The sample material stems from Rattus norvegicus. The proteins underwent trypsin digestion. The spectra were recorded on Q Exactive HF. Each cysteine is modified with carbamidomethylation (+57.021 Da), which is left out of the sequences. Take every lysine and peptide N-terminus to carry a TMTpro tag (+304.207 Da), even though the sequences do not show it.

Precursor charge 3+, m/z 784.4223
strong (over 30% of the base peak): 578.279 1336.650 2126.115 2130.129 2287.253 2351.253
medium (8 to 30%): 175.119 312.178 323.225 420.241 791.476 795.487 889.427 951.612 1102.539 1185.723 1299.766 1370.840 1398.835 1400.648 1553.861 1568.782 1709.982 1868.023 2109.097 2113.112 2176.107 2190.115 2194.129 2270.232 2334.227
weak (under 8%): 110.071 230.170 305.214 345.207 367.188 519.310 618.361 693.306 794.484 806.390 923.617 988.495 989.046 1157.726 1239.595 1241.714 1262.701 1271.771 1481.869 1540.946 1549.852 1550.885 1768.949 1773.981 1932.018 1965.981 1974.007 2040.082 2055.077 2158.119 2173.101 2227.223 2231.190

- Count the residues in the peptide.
  Peptide length = 14 residues.

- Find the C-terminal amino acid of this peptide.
  R = arginine.

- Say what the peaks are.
  y1 +R at 175.119, y2 +H at 312.178, y4 +HE at 578.279, y5 +D at 693.306, y6 +I at 806.390, y11 at 1400.648, y13 +VK at 1932.018, b1 +D at 420.241, b2 +V at 519.310, b3 +K at 951.612, b5 +PH at 1185.723, b6 +N at 1299.766, b7 +V at 1398.835, b10 +M(ox)ID at 1773.981, b12 +HE at 2040.082, y7-64 at 889.427, y8-64 at 988.495, y9-64 at 1102.539, y10-64 at 1239.595, y11-64 at 1336.650, y12-64 at 1768.949, y13-64 at 1868.023, b8-64 at 1481.869, b10-64 at 1709.982, a3 at 923.617, a5 at 1157.726, a6 at 1271.771, a7 at 1370.840, parent at 2351.253, immonium H at 110.071, cleaved tag at 305.214

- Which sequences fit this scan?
  DVKPHNVM(ox)IDHEHR [confident, 99%]

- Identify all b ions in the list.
  b1, b2, b3, b5, b6, b7, b10 and b12.

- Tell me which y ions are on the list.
  y1, y2, y4, y5, y6, y11 and y13.